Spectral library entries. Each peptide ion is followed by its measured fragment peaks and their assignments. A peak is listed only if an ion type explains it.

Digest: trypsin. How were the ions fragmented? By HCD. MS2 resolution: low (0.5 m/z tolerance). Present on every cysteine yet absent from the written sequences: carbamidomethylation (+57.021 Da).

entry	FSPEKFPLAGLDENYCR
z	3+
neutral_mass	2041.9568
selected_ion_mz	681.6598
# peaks
175.06 14 y1; 207.13 61 a2; 217.09 9 b2-H2O; 235.11 25 b2; 318.12 15 y2-NH3; 335.22 19 y2; 371.24 12 y5^2+; 433.19 10 a4; 498.24 12 y3; 589.27 10 b5;
612.16 46 y4; 613.17 17 y4 isotope; 654.76 11 y11^2+; 718.32 11 b6-H2O; 723.30 16 y5-H2O; 736.30 15 b6; 741.26 74 y5; 742.19 19 y5 isotope; 856.31 100 y6; 857.26 41 y6 isotope;
969.37 24 y7; 1026.44 71 y8; 1027.36 22 y8 isotope; 1074.61 7 b10; 1097.47 54 y9; 1098.50 18 y9 isotope; 1210.51 11 y10; 1307.65 85 y11; 1308.64 44 y11 isotope; 1454.57 18 y12;
1455.56 12 y12 isotope
ID confidence: very strong, 99%

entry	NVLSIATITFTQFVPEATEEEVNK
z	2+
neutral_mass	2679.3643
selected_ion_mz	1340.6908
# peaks
186.07 19 a2; 214.07 31 b2; 261.17 7 y2; 327.17 18 b3; 360.16 7 y3; 396.19 31 b4-H2O; 414.11 10 b4; 489.21 13 y4; 509.32 24 b5-H2O; 581.20 10 b6-NH3;
618.34 13 y5; 681.36 20 b7-H2O; 699.39 7 b7; 747.28 7 y6; 848.44 12 y7; 849.29 6 y7 isotope; 885.46 23 a9; 919.43 12 y8; 1127.49 5 y10-H2O; 1128.53 12 y10-NH3;
1129.46 5 y10-NH3 isotope; 1145.49 100 y10; 1146.49 44 y10 isotope; 1244.55 19 y11; 1245.54 9 y11 isotope; 1391.53 5 y12; 1620.71 11 y14; 1868.91 9 y16
ID confidence: very strong, 99%

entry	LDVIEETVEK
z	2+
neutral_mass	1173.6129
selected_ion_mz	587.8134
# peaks
129.07 16 y1-H2O; 147.11 10 y1; 201.11 47 a2; 229.07 86 b2; 258.09 45 y2-H2O; 276.16 21 y2; 300.14 10 a3; 328.16 27 b3; 375.23 22 y3; 441.18 7 b4;
476.22 37 y4; 477.04 8 y4 isotope; 552.23 8 b5-H2O; 570.24 7 b5; 605.39 38 y5; 671.35 8 a6; 734.32 100 y6; 735.32 18 y6 isotope; 847.48 62 y7; 848.39 24 y7 isotope;
946.52 37 y8; 947.49 18 y8 isotope; 1061.48 30 y9; 1062.39 10 y9 isotope
ID confidence: very strong, 99%

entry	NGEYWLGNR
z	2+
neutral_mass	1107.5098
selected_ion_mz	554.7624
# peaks
136.07 34 Y immonium; 144.09 21 a2; 155.00 8 b2-NH3; 156.98 9 y1-H2O; 159.04 37 W immonium; 172.03 43 b2; 175.04 39 y1; 284.07 37 b3-NH3; 301.08 31 b3; 329.08 9 y3-NH3;
346.07 69 y3; 459.16 58 y4; 645.28 99 y5; 791.34 9 y6-NH3; 808.41 100 y6; 809.23 25 y6 isotope; 937.30 10 y7; 994.47 17 y8
ID confidence: very strong, 99%

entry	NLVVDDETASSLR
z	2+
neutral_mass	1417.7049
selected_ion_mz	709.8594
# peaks
175.07 10 y1; 200.12 70 a2; 228.10 42 b2; 288.15 2 y2; 309.24 3 b3-H2O; 310.12 7 b3-NH3; 327.13 26 b3; 375.18 5 y3; 445.12 2 y4-NH3; 462.21 4 y4;
533.32 8 y5; 634.28 14 y6; 635.36 3 y6 isotope; 745.27 3 y7-H2O; 763.37 18 y7; 764.35 7 y7 isotope; 861.40 2 y8-NH3; 878.47 28 y8; 879.38 10 y8 isotope; 975.38 4 y9-H2O;
993.47 50 y9; 994.36 12 y9 isotope; 1074.48 5 y10-H2O; 1092.50 100 y10; 1093.46 31 y10 isotope; 1173.67 3 y11-H2O; 1191.53 49 y11; 1192.60 16 y11 isotope
ID confidence: very strong, 99%